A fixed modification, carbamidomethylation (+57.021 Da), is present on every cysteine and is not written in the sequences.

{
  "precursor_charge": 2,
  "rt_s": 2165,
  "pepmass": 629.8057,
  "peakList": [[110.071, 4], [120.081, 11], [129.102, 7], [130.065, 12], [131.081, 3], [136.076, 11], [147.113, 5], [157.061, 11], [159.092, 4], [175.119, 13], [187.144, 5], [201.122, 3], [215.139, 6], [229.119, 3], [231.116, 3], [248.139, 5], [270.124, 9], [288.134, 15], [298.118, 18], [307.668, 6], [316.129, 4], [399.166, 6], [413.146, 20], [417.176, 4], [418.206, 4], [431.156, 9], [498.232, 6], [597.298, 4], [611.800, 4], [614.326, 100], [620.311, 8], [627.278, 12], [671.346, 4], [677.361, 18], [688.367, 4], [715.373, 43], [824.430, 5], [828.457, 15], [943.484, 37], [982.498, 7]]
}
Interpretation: EWDLTPVQDR (very strong)
Modifications: none
Chemical formula: C55H83N15O19
Monoisotopic mass: 1257.5990 Da
Explained intensity: 69%
Backbone bonds with an ion: 6 of 9
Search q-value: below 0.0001
Neutral mass: 1257.597 Da
Fragment annotation:
mz,ion
159.092,immonium W
175.119,y1+
187.144,int LT-CO
201.122,int DL-CO
215.139,int LT
229.119,int DL
288.134,a2+
298.118,b2-H2O+
307.668,y5++
316.129,b2+
413.146,b3-H2O+
418.206,y3+
431.156,b3+
597.298,y5-NH3+
614.326,y5+
627.278,b5-H2O+
715.373,y6+
828.457,y7+
943.484,y8+

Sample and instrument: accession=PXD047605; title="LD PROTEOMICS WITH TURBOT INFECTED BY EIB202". Material from Scophthalmus maximus was analysed. The sample: material: liver lipid droplets; time: 48 hours post-injection; treatment: PBS injection (control). Proteins were proteolysed with trypsin. MS instrument: Q Exactive HF | fragmentation: HCD.